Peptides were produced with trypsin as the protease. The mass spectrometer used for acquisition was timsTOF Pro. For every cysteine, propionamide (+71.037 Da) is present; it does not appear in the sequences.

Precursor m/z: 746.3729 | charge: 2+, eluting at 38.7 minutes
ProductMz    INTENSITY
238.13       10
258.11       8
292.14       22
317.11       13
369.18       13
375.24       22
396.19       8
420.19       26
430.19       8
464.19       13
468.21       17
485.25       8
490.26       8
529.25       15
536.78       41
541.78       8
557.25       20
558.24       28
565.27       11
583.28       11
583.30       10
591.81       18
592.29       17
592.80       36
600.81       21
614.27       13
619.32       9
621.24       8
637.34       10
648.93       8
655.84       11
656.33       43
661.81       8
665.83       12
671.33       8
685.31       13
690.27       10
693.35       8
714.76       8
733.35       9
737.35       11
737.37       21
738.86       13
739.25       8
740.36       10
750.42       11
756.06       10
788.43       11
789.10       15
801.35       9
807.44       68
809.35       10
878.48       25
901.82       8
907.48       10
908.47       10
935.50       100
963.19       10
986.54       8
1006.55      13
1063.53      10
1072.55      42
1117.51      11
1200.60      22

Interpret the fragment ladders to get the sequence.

A neutral mass of 1490.731 Da follows from the precursor at m/z 746.3729 with charge 2+.

y ions in order from the C-terminus, measured from water plus a proton (19.018):
y? 375.24: +356.22 = a gap, left open
y? 490.26: +115.02 = D
y? 637.34: +147.08 = F
y? 750.42: +113.08 = L/I
y? 807.44: +57.02 = G
y? 878.48: +71.04 = A
y? 935.50: +57.02 = G
y? 1072.55: +137.05 = H
y? 1200.60: +128.05 = Q
From the end of the y ladder to the whole peptide (MH+): 291.14 = a gap that may be K + Y, or Q + Y (this step gives no order)

b series, read from the N-terminus, beginning at a proton (1.007):
b? 420.19: +419.18 = a gap, left open
b? 557.25: +137.06 = H
b? 614.27: +57.02 = G
b? 685.31: +71.04 = A
b? 1117.51: +432.20 = a gap, left open
Final b -> MH+ less water: 356.22 = a gap, left open

Partial sequence: {291.14}QHGAGLFD{356.22}. L = Leu or Ile.

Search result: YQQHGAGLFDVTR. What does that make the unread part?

291.14 = YQ (calculated 291.122)
356.22 = VTR (calculated 356.217)
The peptide's calculated mass is 1490.727 Da.

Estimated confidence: 99%
Fragment assignments: 375.24 (y3), 420.19 (b3), 490.26 (y4), 536.78 (y10 2+), 557.25 (b4), 591.81 (y11-H2O 2+), 592.29 (y11-NH3 2+), 600.81 (y11 2+), 614.27 (b5), 619.32 (y5-H2O), 637.34 (y5), 655.84 (y12-H2O 2+), 656.33 (y12-NH3 2+), 685.31 (b6), 737.37 (precursor-H2O 2+), 750.42 (y6), 807.44 (y7), 878.48 (y8), 935.50 (y9), 1072.55 (y10), 1117.51 (b10), 1200.60 (y11)